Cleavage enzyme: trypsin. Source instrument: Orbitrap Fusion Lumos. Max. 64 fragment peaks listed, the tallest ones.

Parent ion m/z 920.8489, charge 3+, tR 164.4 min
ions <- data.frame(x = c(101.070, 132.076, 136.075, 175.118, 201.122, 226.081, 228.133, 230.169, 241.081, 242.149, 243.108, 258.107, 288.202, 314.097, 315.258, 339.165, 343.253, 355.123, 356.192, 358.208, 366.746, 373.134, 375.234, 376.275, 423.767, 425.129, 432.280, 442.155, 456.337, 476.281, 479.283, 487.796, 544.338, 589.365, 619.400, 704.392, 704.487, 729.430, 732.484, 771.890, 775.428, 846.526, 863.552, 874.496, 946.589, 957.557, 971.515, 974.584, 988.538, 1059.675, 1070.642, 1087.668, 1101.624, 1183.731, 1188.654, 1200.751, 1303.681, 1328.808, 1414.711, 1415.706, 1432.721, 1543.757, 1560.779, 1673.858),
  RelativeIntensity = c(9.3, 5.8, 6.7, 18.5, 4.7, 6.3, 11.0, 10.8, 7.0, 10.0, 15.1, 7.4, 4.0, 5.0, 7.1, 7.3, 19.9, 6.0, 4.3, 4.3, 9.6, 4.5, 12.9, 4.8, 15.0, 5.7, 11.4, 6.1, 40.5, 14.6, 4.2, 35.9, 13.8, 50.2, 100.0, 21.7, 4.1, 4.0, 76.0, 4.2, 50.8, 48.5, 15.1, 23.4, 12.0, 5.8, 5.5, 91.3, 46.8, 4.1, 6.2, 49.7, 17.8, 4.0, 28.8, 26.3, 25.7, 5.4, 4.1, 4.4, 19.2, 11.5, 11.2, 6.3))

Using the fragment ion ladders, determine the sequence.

Precursor (3+) at m/z 920.8489: neutral mass 2759.525 Da.

y ladder (C-terminus first), start = water + proton (19.018):
y1 175.118: +156.100 = R
y2 288.202: +113.084 = L/I
y3 375.234: +87.032 = S
y4 476.281: +101.047 = T
y5 589.365: +113.084 = L/I
y6 704.392: +115.027 = D
y7 775.428: +71.036 = A
y8 874.496: +99.068 = V
y9 988.538: +114.042 = N
y10 1101.624: +113.086 = L/I
y11 1188.654: +87.030 = S
y12 1303.681: +115.027 = D
y13 1432.721: +129.040 = E
y14 1560.779: +128.058 = Q
y15 1673.858: +113.079 = L/I
The last y ion falls 1086.67 short of MH+, which corresponds to a stretch of undetermined residues

b series, read from the N-terminus, beginning at a proton (1.007):
b1 343.253: +342.246 = L/I with the terminal +229.16
b2 456.337: +113.084 = L/I
b3 619.400: +163.063 = Y
b4 732.484: +113.084 = L/I
b5 846.526: +114.042 = N
b6 974.584: +128.058 = Q
b7 1087.668: +113.084 = L/I
b8 1200.751: +113.083 = L/I
b9 1328.808: +128.057 = Q

The match is (tmt)-IIYLNQLLQEDSLNVADLTSLR (calculated mass 2759.527 Da). Caveat: nothing in these steps tells L from I.

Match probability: 99%
Assigned peaks:
619.40	b3
974.58	b6
732.48	b4
775.43	y7
589.37	y5
1087.67	b7
846.53	b5
988.54	y9
456.34	b2
1188.65	y11
1200.75	b8
1303.68	y12
874.50	y8
704.39	y6
343.25	b1
1432.72	y13
175.12	y1
1101.62	y10
243.11	internal-NQ
476.28	y4
375.23	y3
946.59	a6
1543.76	y14-NH3
1560.78	y14
228.13	internal-LN
230.17	cleaved tag
242.15	internal-QL
101.07	immonium Q
258.11	internal-QE
315.26	a1
136.08	immonium Y
1673.86	y15
1070.64	b7-NH3
355.12	internal-QED-H2O
957.56	b6-NH3
971.52	y9-NH3
1328.81	b9
201.12	internal-SL
373.13	internal-QED
1415.71	y13-NH3
356.19	internal-LNQ
358.21	y3-NH3
771.89	y14-H2O^2+
1414.71	y13-H2O
1059.68	a7
704.49	a4
288.20	y2
1183.73	b8-NH3